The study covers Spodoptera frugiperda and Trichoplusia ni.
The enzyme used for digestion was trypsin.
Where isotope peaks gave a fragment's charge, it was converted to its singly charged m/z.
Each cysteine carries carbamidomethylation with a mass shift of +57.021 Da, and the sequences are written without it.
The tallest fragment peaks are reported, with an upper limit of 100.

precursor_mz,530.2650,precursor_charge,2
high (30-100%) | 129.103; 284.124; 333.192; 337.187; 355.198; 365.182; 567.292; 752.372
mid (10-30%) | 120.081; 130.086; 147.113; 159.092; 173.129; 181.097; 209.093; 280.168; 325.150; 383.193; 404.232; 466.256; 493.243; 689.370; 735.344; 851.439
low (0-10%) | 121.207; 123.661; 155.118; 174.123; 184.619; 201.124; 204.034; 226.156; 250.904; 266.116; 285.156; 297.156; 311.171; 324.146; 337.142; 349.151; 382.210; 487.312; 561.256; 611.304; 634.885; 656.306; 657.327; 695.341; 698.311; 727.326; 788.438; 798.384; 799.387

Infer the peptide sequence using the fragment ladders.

The neutral mass of the precursor (m/z 530.2650, 2+) is 1058.515 Da.

For the y series, read from the C-terminus and start from water plus a proton (19.018):
y1 147.113: +128.095 = K
y2 333.192: +186.079 = W
y3 404.232: +71.040 = A
y4 567.292: +163.060 = Y
y5 695.341: +128.049 = Q
y6 752.372: +57.031 = G
y7 851.439: +99.067 = V
Remainder from the last y ion to MH+: 208.08 = maybe A + H; order not shown

From a start of one proton (1.007), the b ions read from the N-terminal end:
b2 209.093: +208.086 = maybe A + H; order not shown
b(n) 365.182: +156.089 = maybe R, or G + V; order not shown
b(n) 493.243: +128.061 = Q
b(n) 656.306: +163.063 = Y
Gap from the last b ion to MH+ - H2O: 385.21 = residues left unassigned

Putting the steps together: [208.086 Da]VGQYAWK. This is not a full sequence.

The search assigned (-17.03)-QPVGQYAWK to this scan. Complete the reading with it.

Gap 208.086 -> (-17.03)-QP (208.085)
Its calculated mass is 1058.519 Da, and the precursor gives 1058.515.

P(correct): 0.99
Assigned peaks:
ion	m/z
y1-H2O	129.103
y1-NH3	130.086
y1	147.113
immonium W	159.092
a2	181.097
b2	209.093
a3	280.168
int(VGQ)	285.156
y2	333.192
a4	337.187
int(GQY)	349.151
b4	365.182
int(PVGQ)	382.210
y3	404.232
b5	493.243
y4	567.292
b6	656.306
y5	695.341
y6-NH3	735.344
y6	752.372
y7	851.439